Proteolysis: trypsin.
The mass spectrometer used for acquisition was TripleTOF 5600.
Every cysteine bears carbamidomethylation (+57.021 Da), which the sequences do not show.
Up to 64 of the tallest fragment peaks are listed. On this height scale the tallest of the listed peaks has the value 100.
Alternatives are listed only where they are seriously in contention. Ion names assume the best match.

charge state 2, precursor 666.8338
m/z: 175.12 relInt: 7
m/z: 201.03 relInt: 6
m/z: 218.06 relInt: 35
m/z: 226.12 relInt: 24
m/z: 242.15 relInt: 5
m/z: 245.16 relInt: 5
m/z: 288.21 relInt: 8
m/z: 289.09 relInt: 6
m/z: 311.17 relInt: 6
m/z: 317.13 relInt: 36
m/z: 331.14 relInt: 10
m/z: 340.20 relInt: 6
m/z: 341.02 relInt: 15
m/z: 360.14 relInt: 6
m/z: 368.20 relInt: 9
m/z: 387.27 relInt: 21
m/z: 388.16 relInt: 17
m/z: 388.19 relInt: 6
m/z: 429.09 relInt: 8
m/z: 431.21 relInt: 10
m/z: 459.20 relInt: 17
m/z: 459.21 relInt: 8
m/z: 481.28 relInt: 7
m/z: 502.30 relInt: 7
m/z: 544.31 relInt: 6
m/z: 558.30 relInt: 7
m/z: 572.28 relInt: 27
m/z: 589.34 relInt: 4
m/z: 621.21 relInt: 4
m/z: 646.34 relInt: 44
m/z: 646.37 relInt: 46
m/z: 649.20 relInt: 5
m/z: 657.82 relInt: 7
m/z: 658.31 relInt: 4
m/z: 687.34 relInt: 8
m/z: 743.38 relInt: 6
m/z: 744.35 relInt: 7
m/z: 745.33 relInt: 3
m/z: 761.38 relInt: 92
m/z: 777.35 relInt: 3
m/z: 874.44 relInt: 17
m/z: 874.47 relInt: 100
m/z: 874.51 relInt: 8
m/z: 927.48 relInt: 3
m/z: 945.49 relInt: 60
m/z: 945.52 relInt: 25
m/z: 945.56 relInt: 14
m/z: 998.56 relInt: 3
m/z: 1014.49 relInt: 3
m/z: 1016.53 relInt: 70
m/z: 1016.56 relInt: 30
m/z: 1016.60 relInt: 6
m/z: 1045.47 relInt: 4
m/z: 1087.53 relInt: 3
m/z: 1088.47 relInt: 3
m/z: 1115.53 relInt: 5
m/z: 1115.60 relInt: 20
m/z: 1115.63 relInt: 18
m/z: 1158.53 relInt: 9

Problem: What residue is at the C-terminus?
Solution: R (arginine).

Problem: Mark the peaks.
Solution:
175.12 → y1
288.21 → y2
387.27 → y3
502.30 → y4
646.34 → y6
761.38 → y7
874.47 → y8
945.49 → y9
1016.53 → y10
1115.60 → y11
558.30 → y11^2+
218.06 → b2
317.13 → b3
388.16 → b4
459.20 → b5
572.28 → b6
744.35 → b8
1045.47 → b11
1158.53 → b12
743.38 → y7-H2O
927.48 → y9-H2O
431.21 → a5
657.82 → precursor-H2O^2+
658.31 → precursor-NH3^2+
242.15 → internal-VAA
331.14 → internal-CVA

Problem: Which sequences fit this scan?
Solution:
- GCVAALDGSDVIR 0.99

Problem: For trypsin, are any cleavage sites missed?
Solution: Missed cleavages: none.

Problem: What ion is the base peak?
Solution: At m/z 874.47 the ion is y8, which denotes the last 8 residues (LDGSDVIR), charge 1+.

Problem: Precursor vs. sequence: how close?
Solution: Taking 666.8325 as the calculated m/z, the error equals +2.0 ppm.